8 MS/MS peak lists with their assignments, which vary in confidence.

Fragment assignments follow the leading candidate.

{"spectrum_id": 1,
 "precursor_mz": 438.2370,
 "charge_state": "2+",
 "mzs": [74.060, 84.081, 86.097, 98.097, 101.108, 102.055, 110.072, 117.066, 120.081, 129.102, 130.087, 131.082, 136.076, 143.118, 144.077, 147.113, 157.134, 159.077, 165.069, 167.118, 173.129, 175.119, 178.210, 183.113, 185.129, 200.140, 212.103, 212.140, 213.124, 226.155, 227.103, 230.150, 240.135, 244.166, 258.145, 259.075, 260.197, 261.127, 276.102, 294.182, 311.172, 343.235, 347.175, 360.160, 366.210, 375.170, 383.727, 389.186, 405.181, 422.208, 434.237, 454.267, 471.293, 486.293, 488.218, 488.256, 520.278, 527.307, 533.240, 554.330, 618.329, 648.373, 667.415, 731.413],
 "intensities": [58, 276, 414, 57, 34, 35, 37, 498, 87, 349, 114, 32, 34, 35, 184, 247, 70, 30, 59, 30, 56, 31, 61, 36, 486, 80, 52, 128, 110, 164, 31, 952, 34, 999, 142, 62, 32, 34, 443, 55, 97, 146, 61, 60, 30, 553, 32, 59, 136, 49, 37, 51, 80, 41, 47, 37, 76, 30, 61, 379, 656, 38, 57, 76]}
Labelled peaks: 147.113 = y1 +K; 244.166 = y2 +P; 533.240 = y4 +EC(+57.02); 230.150 = b2 +TK; 343.235 = b3 +L; 129.102 = y1-H2O; 130.087 = y1-NH3; 226.155 = y2-H2O; 212.140 = b2-H2O; 213.124 = b2-NH3; 454.267 = b4-H2O; 74.060 = a1; 84.081 = immonium K-NH3; 86.097 = immonium L/I; 101.108 = immonium K; 102.055 = immonium E
Top candidate: TKLEC(+57.02)PK (0.98)

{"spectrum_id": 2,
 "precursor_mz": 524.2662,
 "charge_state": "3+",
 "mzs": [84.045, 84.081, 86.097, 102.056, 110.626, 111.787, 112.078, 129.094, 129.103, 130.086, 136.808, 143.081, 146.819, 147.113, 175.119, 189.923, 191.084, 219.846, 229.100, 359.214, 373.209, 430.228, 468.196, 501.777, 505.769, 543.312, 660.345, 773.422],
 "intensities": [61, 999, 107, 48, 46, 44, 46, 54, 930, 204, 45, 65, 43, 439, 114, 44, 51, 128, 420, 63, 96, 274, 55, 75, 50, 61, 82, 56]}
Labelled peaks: none
Top candidate: no peptide assigned

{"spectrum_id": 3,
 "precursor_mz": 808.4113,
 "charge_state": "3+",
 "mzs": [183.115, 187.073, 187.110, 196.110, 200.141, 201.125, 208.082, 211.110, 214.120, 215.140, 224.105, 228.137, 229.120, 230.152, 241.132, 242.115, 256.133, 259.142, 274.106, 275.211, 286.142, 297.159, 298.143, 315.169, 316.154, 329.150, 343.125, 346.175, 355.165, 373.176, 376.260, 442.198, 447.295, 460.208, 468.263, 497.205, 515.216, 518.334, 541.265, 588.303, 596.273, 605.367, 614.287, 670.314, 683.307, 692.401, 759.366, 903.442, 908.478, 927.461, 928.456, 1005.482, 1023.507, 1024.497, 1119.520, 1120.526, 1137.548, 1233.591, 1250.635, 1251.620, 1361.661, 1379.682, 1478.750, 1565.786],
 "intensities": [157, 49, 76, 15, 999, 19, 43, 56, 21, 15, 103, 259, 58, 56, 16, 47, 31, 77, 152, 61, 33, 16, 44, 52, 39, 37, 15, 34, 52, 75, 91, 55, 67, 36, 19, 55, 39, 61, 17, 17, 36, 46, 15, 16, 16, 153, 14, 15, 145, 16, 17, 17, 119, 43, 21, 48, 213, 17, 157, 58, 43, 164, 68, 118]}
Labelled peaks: 275.211 = y2 +KK; 376.260 = y3 +T; 447.295 = y4 +A; 518.334 = y5 +A; 605.367 = y6 +S; 692.401 = y7 +S; 908.478 = y9 +TD; 1023.507 = y10 +D; 1137.548 = y11 +N; 1250.635 = y12 +L; 1379.682 = y13 +E; 1478.750 = y14 +V; 1565.786 = y15 +S; 228.137 = b2 +NI; 315.169 = b3 +S; 1120.526 = y11-NH3; 1361.661 = y13-H2O; 211.110 = b2-NH3; 297.159 = b3-H2O; 298.143 = b3-NH3; 200.141 = a2; 183.115 = internal-IS-H2O; 187.073 = internal-GE; 187.110 = internal-VS; 201.125 = internal-IS; 229.120 = internal-EV; 230.152 = internal-TK; 274.106 = internal-SGE; 286.142 = internal-GEV; 316.154 = internal-EVS; 373.176 = internal-SGEV; 1024.497 = y10 M+1; 1251.620 = y12 M+1
Top candidate: NISK(+42.01)SGEVSVELNDTDSSAATKK picked at isotope +1 (0.75); alternatively (+42.01)-N(+0.98)ISKSGEVSVELNDTDSSAATKK (0.10); alternatively (+42.01)-NISKSGEVSVELNDTDSSAATKK picked at isotope +1 (0.10)

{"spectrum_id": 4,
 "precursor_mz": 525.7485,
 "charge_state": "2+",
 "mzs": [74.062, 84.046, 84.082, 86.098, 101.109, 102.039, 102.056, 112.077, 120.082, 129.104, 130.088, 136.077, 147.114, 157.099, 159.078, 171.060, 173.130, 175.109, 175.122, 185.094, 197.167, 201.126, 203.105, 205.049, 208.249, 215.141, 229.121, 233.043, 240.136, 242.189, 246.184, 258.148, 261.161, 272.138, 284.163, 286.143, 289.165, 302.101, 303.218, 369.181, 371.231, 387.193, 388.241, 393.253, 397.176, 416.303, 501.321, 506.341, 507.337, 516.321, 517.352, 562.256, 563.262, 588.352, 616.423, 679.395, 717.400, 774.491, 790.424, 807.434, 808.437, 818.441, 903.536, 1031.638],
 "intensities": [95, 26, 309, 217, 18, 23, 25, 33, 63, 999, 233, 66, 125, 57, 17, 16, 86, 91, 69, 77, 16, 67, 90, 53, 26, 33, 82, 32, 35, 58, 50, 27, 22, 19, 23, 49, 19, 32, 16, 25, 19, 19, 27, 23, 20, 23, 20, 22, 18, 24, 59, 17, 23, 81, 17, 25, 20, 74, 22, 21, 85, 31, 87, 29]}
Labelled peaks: none
Top candidate: unassigned

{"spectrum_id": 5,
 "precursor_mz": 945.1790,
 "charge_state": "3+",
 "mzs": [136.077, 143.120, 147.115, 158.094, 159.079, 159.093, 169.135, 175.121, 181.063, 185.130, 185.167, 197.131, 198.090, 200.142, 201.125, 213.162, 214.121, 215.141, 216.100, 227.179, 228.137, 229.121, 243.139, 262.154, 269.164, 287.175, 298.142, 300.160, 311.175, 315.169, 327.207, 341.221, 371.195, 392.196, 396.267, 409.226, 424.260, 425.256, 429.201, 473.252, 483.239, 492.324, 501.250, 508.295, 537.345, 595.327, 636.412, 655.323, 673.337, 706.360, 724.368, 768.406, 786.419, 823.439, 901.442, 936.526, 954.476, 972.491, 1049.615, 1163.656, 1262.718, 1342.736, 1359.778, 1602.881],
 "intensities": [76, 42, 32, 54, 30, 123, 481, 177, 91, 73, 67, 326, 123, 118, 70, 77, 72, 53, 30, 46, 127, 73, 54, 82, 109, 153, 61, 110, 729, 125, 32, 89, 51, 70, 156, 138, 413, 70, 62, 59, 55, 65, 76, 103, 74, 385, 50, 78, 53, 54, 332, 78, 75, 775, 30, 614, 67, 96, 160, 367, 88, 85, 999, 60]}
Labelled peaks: 175.121 = y1 +R; 262.154 = y2 +S; 409.226 = y3 +F; 508.295 = y4 +V; 595.327 = y5 +S; 724.368 = y6 +E; 823.439 = y7 +V; 936.526 = y8 +I; 1049.615 = y9 +L; 1163.656 = y10 +N; 1262.718 = y11 +V; 159.079 = b2 +GT; 216.100 = b3 +G; 315.169 = b4 +V; 501.250 = b5 +W; 673.337 = b7 +TA; 786.419 = b8 +I; 901.442 = b9 +D; 972.491 = b10 +A; 158.094 = y1-NH3; 392.196 = y3-NH3; 706.360 = y6-H2O; 198.090 = b3-H2O; 483.239 = b5-H2O; 655.323 = b7-H2O; 768.406 = b8-H2O; 954.476 = b10-H2O; 287.175 = a4; 473.252 = a5; 185.130 = internal-AI; 185.167 = internal-IV-CO; 200.142 = internal-NL-CO; 201.125 = internal-ID-CO; 213.162 = internal-IV; 214.121 = internal-VN; 215.141 = internal-LE-CO; 227.179 = internal-LI; 228.137 = internal-NL; 229.121 = internal-ID; 243.139 = internal-LE; 300.160 = internal-AID; 327.207 = internal-VNL; 341.221 = internal-NLI; 371.195 = internal-AIDA; 429.201 = internal-DALE; 159.093 = immonium W
Top candidate: GTGVWTAIDALESGVP(+15.99)VNLIVESVFSR picked at isotope +1 (0.98)

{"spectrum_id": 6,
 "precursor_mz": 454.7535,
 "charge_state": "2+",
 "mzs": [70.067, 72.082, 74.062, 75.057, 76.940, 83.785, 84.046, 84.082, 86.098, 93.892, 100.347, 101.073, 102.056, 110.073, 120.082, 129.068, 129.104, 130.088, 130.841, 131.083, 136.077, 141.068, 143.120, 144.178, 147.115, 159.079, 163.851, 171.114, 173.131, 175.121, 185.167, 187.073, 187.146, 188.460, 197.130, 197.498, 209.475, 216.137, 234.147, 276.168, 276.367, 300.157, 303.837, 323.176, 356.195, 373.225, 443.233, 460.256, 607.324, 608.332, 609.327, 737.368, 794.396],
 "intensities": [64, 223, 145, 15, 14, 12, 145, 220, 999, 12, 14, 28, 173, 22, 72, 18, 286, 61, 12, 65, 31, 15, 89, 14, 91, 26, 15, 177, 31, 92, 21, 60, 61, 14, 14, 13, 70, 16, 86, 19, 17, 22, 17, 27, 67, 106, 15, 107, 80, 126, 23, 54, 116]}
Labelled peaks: none
Top candidate: unassigned

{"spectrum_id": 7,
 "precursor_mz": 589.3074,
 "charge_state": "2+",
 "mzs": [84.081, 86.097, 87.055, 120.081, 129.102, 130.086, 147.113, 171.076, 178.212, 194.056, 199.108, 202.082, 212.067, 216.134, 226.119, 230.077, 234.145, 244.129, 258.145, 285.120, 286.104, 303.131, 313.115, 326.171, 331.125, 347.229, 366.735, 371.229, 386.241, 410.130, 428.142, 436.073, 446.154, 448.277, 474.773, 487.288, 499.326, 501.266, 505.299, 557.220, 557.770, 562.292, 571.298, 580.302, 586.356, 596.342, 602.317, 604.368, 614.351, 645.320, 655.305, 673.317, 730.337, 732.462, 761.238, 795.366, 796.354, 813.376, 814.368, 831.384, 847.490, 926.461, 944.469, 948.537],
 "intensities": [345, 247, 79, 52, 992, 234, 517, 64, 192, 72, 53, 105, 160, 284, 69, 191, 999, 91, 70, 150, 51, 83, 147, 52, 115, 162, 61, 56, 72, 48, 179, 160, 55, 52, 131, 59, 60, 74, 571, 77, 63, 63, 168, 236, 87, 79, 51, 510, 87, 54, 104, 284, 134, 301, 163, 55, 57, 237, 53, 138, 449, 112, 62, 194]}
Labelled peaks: none
Top candidate: no peptide assigned

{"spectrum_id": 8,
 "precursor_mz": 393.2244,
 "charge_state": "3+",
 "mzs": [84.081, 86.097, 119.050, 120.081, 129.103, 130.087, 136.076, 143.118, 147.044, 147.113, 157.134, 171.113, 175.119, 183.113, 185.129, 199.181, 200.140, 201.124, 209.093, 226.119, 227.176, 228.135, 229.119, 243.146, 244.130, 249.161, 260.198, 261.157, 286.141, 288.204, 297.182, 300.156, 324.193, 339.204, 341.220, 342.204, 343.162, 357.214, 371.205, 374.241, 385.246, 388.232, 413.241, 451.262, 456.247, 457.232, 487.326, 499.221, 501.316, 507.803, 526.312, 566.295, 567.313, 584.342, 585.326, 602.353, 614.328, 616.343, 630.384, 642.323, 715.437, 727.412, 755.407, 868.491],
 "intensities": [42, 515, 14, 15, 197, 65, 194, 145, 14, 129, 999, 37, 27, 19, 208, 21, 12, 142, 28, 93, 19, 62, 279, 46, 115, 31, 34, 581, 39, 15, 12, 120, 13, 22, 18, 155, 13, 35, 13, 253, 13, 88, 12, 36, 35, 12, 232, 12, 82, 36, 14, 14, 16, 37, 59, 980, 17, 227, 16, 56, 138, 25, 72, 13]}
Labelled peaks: 147.113 = y1 +K; 261.157 = y2 +N; 374.241 = y3 +L; 487.326 = y4 +L; 602.353 = y5 +D; 715.437 = y6 +I; 129.103 = y1-H2O; 130.087 = y1-NH3; 243.146 = y2-H2O; 244.130 = y2-NH3; 357.214 = y3-NH3; 584.342 = y5-H2O; 585.326 = y5-NH3; 157.134 = internal-AI-CO; 185.129 = internal-AI; 199.181 = internal-LL-CO; 200.140 = internal-LN-CO; 201.124 = internal-ID-CO; 227.176 = internal-LL; 228.135 = internal-LN; 229.119 = internal-ID; 300.156 = internal-AID; 341.220 = internal-LLN; 342.204 = internal-IDL; 413.241 = internal-AIDL; 456.247 = internal-DLLN; 84.081 = immonium K-NH3; 86.097 = immonium L/I; 136.076 = immonium Y
Top candidate: (+42.01)-YKGAIDLLNK picked at isotope +1 (0.90)

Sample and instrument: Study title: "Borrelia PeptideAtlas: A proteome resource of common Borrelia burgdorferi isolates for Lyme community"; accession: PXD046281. The sample was prepared from Borreliella burgdorferi. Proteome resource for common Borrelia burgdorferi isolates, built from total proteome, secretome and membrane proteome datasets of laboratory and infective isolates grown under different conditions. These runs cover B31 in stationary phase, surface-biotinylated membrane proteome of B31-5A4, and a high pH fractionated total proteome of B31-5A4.